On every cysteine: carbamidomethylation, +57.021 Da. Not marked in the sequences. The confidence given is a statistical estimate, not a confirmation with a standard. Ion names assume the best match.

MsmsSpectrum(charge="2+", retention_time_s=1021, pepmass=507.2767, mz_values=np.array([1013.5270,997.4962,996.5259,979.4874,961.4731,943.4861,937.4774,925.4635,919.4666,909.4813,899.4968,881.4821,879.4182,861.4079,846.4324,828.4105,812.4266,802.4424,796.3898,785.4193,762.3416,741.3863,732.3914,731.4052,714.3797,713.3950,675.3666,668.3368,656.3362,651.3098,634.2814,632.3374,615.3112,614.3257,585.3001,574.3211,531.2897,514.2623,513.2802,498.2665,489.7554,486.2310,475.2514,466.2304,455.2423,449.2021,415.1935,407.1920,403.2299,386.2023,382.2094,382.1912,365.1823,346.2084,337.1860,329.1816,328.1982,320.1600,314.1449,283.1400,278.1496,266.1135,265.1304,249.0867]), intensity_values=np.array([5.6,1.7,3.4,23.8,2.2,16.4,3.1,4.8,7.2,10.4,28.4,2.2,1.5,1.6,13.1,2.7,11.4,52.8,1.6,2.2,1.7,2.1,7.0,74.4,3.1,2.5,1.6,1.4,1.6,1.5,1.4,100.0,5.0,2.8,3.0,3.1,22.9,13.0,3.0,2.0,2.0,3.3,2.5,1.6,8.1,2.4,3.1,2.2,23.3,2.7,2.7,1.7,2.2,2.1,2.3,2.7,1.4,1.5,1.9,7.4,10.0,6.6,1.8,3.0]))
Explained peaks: y3 (346.21); y4 (403.23); y5 (531.29); y6 (632.34); y7 (731.41); y8 (802.44); y9 (899.50); b3 (283.14); b4 (382.21); b7 (668.34); b8 (796.39); y3-H2O (328.20); y3-NH3 (329.18); y4-NH3 (386.20); y5-NH3 (514.26); y6-H2O (614.33); y6-NH3 (615.31); y7-H2O (713.40); y7-NH3 (714.38); y8-NH3 (785.42); y9-H2O (881.48); b3-H2O (265.13); b3-NH3 (266.11); b4-NH3 (365.18); b5-NH3 (466.23); b7-NH3 (651.31); prec-H2O++ (498.27); int QGQ (314.14); int TQGQ (415.19)
Best match: NPAVTQGQAK
Match confidence: 99%
Other possibilities: none
Modified residues: none | Elemental formula: C42H72N14O15 | Monoisotopic mass: 1012.5302 Da | Precursor mass error: +8.6 ppm | Share of listed intensity explained: 69% | Neutral mass: 1012.539 Da | Residues the ladder does not order: A9-K10
Further peaks fit a co-eluting peptide: APNGTVQEAK [z=2] - y4 (475.25); y5 (574.32); y6 (675.37); y7 (732.39); y8 (846.43); y9 (943.49)

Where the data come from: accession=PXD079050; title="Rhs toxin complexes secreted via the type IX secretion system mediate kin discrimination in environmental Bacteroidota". Organism: Chryseobacterium nematophagum. Cleaved with trypsin. Acquisition instrument: timsTOF HT.